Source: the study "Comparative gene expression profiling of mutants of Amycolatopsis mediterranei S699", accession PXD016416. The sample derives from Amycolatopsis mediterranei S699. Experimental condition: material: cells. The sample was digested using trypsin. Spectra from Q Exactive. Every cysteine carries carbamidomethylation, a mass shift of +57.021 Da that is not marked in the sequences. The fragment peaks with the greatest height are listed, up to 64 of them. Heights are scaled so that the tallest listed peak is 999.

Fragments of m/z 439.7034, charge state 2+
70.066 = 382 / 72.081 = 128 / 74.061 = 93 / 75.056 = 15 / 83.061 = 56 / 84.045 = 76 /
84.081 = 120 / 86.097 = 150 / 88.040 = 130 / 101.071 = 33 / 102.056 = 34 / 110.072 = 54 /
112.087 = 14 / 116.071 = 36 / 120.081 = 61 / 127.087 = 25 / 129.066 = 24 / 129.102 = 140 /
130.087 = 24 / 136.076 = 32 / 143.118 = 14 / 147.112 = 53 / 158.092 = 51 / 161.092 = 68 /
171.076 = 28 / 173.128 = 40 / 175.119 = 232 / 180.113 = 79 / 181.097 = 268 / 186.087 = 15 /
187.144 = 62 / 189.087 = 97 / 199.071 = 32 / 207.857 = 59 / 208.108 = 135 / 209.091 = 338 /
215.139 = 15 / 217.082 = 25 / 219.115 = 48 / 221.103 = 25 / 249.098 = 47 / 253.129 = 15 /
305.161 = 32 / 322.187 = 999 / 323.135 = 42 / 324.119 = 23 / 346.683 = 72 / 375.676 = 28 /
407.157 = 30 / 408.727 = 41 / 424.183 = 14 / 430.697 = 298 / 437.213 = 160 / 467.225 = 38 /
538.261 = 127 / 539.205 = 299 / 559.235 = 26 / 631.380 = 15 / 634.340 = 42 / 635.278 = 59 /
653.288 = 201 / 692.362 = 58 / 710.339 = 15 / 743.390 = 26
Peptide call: QPDTDFR, probability 0.99
Modified residues: none; Chemical formula: C37H55N11O14; Theoretical neutral mass: 877.3930 Da; Precursor error: -0.9 ppm; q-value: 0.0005; Stretches of unproven order: none
Ion assignments:
175.119	y(1) +R
322.187	y(2) +F
437.213	y(3) +D
538.261	y(4) +T
653.288	y(5) +D
375.676	y(6)²⁺ +P
158.092	y(1)-NH3
305.161	y(2)-NH3
635.278	y(5)-H2O
208.108	b(2)-H2O
209.091	b(2)-NH3
323.135	b(3)-H2O
324.119	b(3)-NH3
424.183	b(4)-H2O
539.205	b(5)-H2O
101.071	a(1)
430.697	prec-H2O²⁺
189.087	internal-DT-CO
199.071	internal-DT-H2O
217.082	internal-DT
70.066	immonium P
74.061	immonium T
84.045	immonium Q-NH3
88.040	immonium D
112.087	immonium R-NH3
120.081	immonium F